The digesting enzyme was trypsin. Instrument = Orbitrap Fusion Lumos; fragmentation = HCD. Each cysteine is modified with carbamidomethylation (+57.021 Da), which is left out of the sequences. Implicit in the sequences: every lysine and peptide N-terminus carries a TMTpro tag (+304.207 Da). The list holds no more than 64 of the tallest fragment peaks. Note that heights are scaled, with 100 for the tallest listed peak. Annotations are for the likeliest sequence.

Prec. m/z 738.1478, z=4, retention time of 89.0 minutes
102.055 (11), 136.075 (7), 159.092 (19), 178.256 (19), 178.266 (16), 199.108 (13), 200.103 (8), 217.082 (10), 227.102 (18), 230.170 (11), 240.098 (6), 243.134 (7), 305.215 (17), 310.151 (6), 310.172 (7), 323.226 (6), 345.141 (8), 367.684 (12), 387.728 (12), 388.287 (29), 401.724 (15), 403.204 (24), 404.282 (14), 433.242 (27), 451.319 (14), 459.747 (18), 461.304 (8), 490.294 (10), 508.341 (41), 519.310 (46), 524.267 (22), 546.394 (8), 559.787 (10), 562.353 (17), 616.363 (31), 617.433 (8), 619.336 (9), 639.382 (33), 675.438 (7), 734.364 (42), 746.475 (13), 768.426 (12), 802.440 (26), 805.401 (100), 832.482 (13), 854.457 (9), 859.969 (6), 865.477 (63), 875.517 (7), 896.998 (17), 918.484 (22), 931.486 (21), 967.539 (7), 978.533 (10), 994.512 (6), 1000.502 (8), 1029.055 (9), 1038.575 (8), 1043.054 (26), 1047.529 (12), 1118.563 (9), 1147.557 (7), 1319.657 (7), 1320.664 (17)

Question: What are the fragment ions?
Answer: 102.055 is E immonium, 136.075 is Y immonium, 199.108 is int(EP-CO), 227.102 is int(EP), 243.134 is int(IE), 305.215 is intact tag, 433.242 is y5(2+), 451.319 is y1, 490.294 is b2, 508.341 is y2, 546.394 is int(LK), 562.353 is int(KE), 617.433 is int(ALK), 619.336 is b3, 639.382 is y3, 675.438 is int(LKE), 734.364 is b4, 746.475 is int(EALK), 768.426 is y4, 805.401 is b5, 832.482 is b10(2+), 854.457 is int(KEYE), 859.969 is y9(2+), 865.477 is y5, 896.998 is b11(2+), 918.484 is b6, 978.533 is b12(2+), 994.512 is y6, 1043.054 is b13(2+), 1047.529 is b7, 1118.563 is b8

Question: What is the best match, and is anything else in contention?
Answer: {"NAEN(+0.98)AIEALKEYEPEMGK": 0.99}

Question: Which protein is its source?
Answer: Sarcoplasmic/endoplasmic reticulum calcium ATPase 1 (Atp2a1, Q8R429), residues 111 to 128; number of other genes with the same peptide: 1.

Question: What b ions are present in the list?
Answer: b2, b3, b4, b5, b6, b7, b8, b10, b11, b12 and b13.

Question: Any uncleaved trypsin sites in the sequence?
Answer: 1 altogether: after K10.